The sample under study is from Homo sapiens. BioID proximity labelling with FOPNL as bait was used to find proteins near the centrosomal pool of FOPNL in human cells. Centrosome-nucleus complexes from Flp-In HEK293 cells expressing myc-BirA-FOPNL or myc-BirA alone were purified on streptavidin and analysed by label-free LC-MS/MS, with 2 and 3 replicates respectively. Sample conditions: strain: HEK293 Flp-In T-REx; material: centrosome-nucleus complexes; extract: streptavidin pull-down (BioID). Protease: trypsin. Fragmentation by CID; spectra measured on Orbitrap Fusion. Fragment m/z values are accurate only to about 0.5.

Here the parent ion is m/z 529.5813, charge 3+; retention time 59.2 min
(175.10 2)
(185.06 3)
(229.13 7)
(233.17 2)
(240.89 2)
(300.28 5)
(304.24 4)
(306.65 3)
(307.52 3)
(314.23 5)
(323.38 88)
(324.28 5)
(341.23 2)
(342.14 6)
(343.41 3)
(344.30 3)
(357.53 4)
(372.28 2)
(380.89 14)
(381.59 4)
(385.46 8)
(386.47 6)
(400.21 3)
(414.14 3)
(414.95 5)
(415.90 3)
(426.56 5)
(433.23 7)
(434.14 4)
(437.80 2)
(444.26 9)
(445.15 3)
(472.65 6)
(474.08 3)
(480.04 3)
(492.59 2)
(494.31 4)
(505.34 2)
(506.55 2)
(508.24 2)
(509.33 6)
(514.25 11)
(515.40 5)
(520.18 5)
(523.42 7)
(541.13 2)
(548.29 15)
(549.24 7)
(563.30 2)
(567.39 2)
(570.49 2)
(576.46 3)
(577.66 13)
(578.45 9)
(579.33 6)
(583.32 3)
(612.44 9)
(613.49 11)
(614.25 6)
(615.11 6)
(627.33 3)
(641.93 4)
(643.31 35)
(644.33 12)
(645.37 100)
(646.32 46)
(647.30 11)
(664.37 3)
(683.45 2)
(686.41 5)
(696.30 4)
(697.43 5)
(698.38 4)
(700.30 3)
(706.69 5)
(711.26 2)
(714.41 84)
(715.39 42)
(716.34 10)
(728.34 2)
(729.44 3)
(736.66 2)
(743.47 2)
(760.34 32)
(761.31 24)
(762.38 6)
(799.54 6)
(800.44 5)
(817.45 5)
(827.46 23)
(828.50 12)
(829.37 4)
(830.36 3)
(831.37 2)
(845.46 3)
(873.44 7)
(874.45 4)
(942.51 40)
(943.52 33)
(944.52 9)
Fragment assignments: 175.10 [y1 +R] | 304.24 [y2 +E] | 433.23 [y3 +E] | 548.29 [y4 +D] | 645.37 [y5 +P] | 323.38 [y5 2+] | 760.34 [y6 +D] | 380.89 [y6 2+] | 873.44 [y7 +L] | 514.25 [b4] | 643.31 [b5 +E] | 714.41 [b6 +A] | 827.46 [b7 +L] | 942.51 [b8 +D] | 577.66 [b10 2+ +PD] | 627.33 [y5-H2O] | 549.24 [y4 isotope] | 644.33 [b5 isotope] | 646.32 [y5 isotope] | 715.39 [b6 isotope] | 828.50 [b7 isotope] | 874.45 [y7 isotope]
Possible sequences:
  DRLEEALDPDEER (confidence 99%)
Chemical formula: C64H103N19O28
Calculated mass: 1585.7220 Da
Mass error: +0.0 ppm
Share of listed intensity explained: 61%
Bonds covered: 9 of 12
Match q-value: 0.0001
Measured neutral mass: 1585.722 Da
Order not shown by the fragments: D1-E4